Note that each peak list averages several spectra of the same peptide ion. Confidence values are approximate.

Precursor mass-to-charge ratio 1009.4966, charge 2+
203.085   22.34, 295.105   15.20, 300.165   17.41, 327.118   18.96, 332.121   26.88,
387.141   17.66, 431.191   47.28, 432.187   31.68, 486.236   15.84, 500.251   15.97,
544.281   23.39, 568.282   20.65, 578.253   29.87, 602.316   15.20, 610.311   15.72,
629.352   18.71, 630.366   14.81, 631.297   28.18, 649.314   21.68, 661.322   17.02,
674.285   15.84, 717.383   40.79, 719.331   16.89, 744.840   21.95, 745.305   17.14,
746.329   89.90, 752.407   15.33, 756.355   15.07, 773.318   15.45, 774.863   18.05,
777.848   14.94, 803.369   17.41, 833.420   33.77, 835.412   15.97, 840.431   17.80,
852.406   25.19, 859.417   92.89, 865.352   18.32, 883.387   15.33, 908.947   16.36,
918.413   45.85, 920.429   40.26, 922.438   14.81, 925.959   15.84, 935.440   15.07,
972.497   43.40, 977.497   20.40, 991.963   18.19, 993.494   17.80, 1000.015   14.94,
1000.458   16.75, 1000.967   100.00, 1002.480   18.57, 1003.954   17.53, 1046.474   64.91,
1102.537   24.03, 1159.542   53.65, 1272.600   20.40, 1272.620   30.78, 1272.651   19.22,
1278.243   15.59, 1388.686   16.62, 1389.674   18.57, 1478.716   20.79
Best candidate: AMEVLSDILQN(deam)SNLDQAR
Posterior probability: 0.65
Next best: AMEVLSDILQNSN(deam)LDQAR - 0.30
Fragment ions for the first candidate: 203.085 = b2, 332.121 = b3, 431.191 = b4, 544.281 = b5, 602.316 = y5, 631.297 = b6, 746.329 = b7, 803.369 = y7, 835.412 = y15-NH3²⁺, 859.417 = b8, 918.413 = y8, 972.497 = b9, 1000.458 = precursor-H2O²⁺, 1000.967 = precursor-NH3²⁺, 1046.474 = y9, 1159.542 = y10, 1272.651 = y11

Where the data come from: The sample was obtained from Zea mays. These are CID spectra.